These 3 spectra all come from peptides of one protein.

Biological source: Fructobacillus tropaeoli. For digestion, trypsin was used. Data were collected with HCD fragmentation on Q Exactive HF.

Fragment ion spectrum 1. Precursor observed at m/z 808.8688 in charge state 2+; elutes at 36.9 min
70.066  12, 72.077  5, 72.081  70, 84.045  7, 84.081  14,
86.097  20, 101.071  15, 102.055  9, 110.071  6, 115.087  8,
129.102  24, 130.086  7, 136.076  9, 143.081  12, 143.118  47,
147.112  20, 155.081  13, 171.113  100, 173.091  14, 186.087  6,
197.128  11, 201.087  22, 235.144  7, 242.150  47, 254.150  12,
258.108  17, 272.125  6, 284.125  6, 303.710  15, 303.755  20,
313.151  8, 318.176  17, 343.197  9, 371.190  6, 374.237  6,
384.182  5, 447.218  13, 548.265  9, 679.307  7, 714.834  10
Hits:
* VAAEGM(+15.99)TYVMTEGNK: confident
Peaks accounted for:
- V immonium, 72.08
- E-H2O immonium, 84.05
- K-NH3 immonium, 84.08
- E immonium, 102.06
- internal-AA-CO, 115.09
- y1-H2O, 129.10
- y1-NH3, 130.09
- Y immonium, 136.08
- internal-AA, 143.08
- a2, 143.12
- y1, 147.11
- b2, 171.11
- internal-AE-CO, 173.09
- internal-AE, 201.09
- b3, 242.15
- internal-AEG, 258.11
- internal-AAE, 272.13
- y3, 318.18
- a4, 343.20
- b4, 371.19
- y4, 447.22
- y5, 548.27
- y6, 679.31

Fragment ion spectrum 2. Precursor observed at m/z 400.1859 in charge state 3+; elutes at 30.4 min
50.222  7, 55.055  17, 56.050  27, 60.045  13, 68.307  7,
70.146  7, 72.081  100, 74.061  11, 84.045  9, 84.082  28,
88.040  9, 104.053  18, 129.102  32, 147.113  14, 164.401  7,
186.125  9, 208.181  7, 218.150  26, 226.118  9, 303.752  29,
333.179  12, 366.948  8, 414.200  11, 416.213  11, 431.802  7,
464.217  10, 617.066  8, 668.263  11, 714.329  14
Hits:
* DKTSVGM(+15.99)MDAK: probable
* DKTSVGMM(+15.99)DAK: unlikely
The doubt is over which residue is modified.
Peaks accounted for under the best match:
- S immonium, 60.05
- V immonium, 72.08
- y1 2+, 74.06
- K-NH3 immonium, 84.08
- a1, 88.04
- M immonium, 104.05
- y1-H2O, 129.10
- y1, 147.11
- y2, 218.15
- b2-H2O, 226.12
- y3, 333.18
- b4-H2O, 414.20
- y4, 464.22
- y6, 668.26

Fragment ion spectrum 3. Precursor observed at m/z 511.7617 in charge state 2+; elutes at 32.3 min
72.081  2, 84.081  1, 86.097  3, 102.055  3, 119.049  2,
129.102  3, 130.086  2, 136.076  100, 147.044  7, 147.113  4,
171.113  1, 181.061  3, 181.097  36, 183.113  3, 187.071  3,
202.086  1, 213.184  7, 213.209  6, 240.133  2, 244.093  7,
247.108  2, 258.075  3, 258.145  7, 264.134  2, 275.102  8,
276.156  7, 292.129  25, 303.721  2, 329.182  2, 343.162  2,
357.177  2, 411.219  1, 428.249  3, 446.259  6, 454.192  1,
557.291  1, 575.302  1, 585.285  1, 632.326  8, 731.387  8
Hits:
* YQVGEGIEK: confident
Peaks accounted for:
- V immonium, 72.08
- K-NH3 immonium, 84.08
- L/I immonium, 86.10
- E immonium, 102.06
- y1-H2O, 129.10
- y1-NH3, 130.09
- Y immonium, 136.08
- y1, 147.11
- internal-GI, 171.11
- internal-GE, 187.07
- internal-GEG, 244.09
- y2-H2O, 258.15
- a2, 264.13
- b2-NH3, 275.10
- y2, 276.16
- b2, 292.13
- internal-VGEG, 343.16
- internal-GEGI, 357.18
- y4-H2O, 428.25
- y4, 446.26
- y5-H2O, 557.29
- y5, 575.30
- y6, 632.33
- y7, 731.39

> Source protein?
Elongation factor Ts (tsf, A0A3F3GZQ5).

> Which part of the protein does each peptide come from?
DKTSVGMMDAK (13-23), VAAEGMTYVMTEGNK (55-69), YQVGEGIEK (271-279).

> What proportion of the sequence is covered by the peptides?
covered=35; length=294 residues; coverage=12%